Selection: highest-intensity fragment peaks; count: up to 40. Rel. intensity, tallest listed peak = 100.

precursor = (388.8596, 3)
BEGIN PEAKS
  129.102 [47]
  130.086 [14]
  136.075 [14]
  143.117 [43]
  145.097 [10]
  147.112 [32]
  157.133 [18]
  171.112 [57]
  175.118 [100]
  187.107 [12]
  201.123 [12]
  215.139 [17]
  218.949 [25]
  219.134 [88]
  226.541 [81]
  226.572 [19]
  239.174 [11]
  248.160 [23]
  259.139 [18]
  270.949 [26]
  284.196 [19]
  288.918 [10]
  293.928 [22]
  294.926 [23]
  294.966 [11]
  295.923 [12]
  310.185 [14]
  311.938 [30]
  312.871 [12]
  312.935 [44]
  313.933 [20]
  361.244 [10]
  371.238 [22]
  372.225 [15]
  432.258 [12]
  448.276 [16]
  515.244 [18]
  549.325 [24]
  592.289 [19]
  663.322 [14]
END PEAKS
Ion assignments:
- 175.118: y(1)
Suggested sequence: QQDVEDKFR
Confidence: 60%
Other contenders: another sequence or form (confidence 40%)
Observed mass: 1163.557 Da
Probable co-eluting peptide: AKEDAVTSLTK/3 at m/z 388.22, with y(1) 147.112, y(2) 248.160, y(3) 361.244, y(4) 448.276, b(5) 515.244, y(5) 549.325

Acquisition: The sample derives from Fomitopsis pinicola. The protease here was trypsin. The data come from Orbitrap Exploris 480.